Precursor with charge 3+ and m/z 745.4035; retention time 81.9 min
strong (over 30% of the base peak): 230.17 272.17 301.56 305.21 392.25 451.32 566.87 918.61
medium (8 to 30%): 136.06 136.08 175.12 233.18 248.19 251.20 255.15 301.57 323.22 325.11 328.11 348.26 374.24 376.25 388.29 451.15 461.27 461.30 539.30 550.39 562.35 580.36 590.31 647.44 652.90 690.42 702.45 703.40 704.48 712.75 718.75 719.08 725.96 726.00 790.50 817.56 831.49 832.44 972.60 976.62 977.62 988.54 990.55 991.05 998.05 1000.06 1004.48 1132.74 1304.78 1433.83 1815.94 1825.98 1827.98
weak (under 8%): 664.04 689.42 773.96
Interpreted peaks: 175.12 is y1, 272.17 is y2, 704.48 is y3, 817.56 is y4, 918.61 is y5, 1132.74 is y7, 566.87 is y7(2+), 1304.78 is y9, 652.90 is y9(2+), 1433.83 is y10, 773.96 is y11(2+), 392.25 is b1, 255.15 is y2-NH3, 461.27 is b2-H3PO4, 590.31 is b3-H3PO4, 703.40 is b4-H3PO4, 832.44 is b5-H3PO4, 1004.48 is b7-H3PO4, 712.75 is prec-H3PO4(3+), 647.44 is internal TLK[TMTpro], 305.21 is whole tag
Putative IDs:
1) [TMTpro]-SS[Phospho]ELEGDTITLK[TMTpro]PR (moderate, 80%)
2) [TMTpro]-S[Phospho]SELEGDTITLK[TMTpro]PR (very low, 15%)
Protein: Serine/threonine-protein kinase MARK2 (Mark2, Q05512)
Position in protein: 365-378
Protein's organism: Mus musculus
Neutral mass: 2233.189 Da

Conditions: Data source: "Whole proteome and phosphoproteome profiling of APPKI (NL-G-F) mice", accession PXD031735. Taxon: Mus musculus. Experimental condition: material: brain. The enzyme used for digestion was trypsin. Peptides were fragmented with HCD and the spectra were recorded on Q Exactive HF.